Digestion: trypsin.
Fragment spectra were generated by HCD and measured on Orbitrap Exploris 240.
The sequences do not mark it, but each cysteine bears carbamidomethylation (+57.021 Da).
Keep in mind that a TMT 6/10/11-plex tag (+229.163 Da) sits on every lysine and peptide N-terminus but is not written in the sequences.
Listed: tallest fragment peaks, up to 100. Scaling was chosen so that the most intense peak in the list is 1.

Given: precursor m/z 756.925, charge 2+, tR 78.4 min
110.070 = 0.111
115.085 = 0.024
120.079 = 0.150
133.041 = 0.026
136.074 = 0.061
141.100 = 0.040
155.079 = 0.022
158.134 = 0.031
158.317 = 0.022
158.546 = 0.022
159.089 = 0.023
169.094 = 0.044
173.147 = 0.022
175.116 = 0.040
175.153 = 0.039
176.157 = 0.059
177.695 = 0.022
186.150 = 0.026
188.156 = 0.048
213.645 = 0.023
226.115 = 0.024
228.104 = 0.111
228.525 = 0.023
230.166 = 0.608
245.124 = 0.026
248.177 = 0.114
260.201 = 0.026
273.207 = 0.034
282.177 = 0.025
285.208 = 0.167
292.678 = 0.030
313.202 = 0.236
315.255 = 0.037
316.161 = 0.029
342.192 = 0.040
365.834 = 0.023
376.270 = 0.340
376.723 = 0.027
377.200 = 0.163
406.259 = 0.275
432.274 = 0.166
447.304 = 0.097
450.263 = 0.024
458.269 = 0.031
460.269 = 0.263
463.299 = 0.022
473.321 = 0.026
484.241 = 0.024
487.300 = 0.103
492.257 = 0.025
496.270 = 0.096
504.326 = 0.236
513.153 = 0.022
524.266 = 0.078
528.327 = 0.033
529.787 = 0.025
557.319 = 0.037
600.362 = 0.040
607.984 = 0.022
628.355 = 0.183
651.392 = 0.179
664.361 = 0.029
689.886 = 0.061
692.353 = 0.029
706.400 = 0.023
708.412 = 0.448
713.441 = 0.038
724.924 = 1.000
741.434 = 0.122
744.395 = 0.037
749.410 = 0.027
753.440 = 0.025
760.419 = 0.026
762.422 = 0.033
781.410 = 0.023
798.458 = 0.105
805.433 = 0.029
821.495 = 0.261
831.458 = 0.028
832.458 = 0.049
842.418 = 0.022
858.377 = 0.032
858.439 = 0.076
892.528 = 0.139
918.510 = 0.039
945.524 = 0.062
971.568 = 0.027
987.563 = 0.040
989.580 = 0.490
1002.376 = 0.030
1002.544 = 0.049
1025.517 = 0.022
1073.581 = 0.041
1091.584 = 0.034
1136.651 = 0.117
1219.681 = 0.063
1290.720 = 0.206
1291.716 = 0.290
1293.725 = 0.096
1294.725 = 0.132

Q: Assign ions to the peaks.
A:
* 376.270 = y1 +K
* 447.304 = y2 +A
* 504.326 = y3 +G
* 651.392 = y4 +F
* 708.412 = y5 +G
* 821.495 = y6 +L
* 892.528 = y7 +A
* 989.580 = y8 +P
* 1136.651 = y9 +F
* 377.200 = b1 +M(+15.99)
* 524.266 = b2 +F
* 692.353 = b4 +PA
* 805.433 = b5 +L
* 487.300 = y3-NH3
* 460.269 = b2-CH4SO
* 557.319 = b3-CH4SO
* 628.355 = b4-CH4SO
* 741.434 = b5-CH4SO
* 798.458 = b6-CH4SO
* 945.524 = b7-CH4SO
* 1002.544 = b8-CH4SO
* 1073.581 = b9-CH4SO
* 496.270 = a2
* 664.361 = a4
* 724.924 = p-CH4SO^2
* 282.177 = internal PAL
* 316.161 = internal FPA
* 120.079 = F immonium
* 230.166 = whole tag

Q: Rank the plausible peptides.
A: M(+15.99)FPALGFGAK
How sure: very high, 99%

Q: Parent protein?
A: Copine-5 (Cpne5, Q8JZW4), residues 378 to 387; it is shared, with other genes numbering 1.

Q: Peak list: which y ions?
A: y1, y2, y3, y4, y5, y6, y7, y8 and y9.

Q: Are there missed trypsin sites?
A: No, none.

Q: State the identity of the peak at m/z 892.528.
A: What appears at m/z 892.528 is y7, namely the last 7 residues (ALGFGAK), charge 1+.